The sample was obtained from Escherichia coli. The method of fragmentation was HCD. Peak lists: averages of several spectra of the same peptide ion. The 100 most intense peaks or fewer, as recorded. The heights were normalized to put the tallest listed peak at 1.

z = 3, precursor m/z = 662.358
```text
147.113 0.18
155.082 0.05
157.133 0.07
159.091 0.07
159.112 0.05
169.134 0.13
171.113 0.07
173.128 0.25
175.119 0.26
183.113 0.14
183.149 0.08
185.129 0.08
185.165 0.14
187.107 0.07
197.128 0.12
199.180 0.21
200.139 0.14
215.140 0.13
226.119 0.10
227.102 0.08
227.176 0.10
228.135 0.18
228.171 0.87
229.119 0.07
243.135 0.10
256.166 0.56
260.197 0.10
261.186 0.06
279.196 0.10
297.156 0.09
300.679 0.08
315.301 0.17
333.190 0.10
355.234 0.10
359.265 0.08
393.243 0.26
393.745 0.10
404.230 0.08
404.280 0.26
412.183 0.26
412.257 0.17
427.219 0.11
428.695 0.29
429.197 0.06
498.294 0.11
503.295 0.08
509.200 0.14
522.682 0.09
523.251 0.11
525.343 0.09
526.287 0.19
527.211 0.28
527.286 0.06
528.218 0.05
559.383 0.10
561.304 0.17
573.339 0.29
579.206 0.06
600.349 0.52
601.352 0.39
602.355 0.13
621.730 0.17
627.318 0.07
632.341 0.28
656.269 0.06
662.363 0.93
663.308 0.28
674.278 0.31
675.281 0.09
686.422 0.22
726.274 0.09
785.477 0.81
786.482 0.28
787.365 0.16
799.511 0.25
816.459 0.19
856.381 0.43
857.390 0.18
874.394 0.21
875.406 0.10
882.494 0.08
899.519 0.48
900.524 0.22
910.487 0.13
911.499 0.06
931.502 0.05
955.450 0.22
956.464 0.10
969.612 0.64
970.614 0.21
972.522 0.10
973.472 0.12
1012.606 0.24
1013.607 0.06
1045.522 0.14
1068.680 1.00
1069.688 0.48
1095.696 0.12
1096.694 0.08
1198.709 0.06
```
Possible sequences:
#1 PGAADDFLSVINPESLVIK, probability 0.99
Formula: C90H145N21O29; Calculated monoisotopic mass: 1984.0517 Da; Backbone bonds with an ion: 15 of 18; Protein's organism: Escherichia coli; Order not fixed by the main ion series: P1-G2, P13-E14, S15-L16
Fragment ions: 147.113 = y1, 155.082 = b2, 226.119 = b3, 260.197 = y2, 297.156 = b4, 359.265 = y3, 393.243 = y7++, 393.745 = y7++ 13C, 412.183 = b5, 427.219 = internal-PESL, 498.294 = y9-NH3++, 509.200 = b6-H2O, 526.287 = internal-PESLV, 527.211 = b6, 527.286 = internal-PESLV 13C, 528.218 = b6 13C, 559.383 = y5, 656.269 = b7-H2O, 662.363 = p+++, 674.278 = b7, 675.281 = b7 13C, 785.477 = y7, 786.482 = y7 13C, 787.365 = b8, 856.381 = b9-H2O, 857.390 = b9-H2O 13C, 874.394 = b9, 875.406 = b9 13C, 882.494 = y8-NH3, 899.519 = y8, 900.524 = y8 13C, 955.450 = b10-H2O, 956.464 = b10-H2O 13C, 973.472 = b10, 1012.606 = y9, 1013.607 = y9 13C, 1198.709 = y11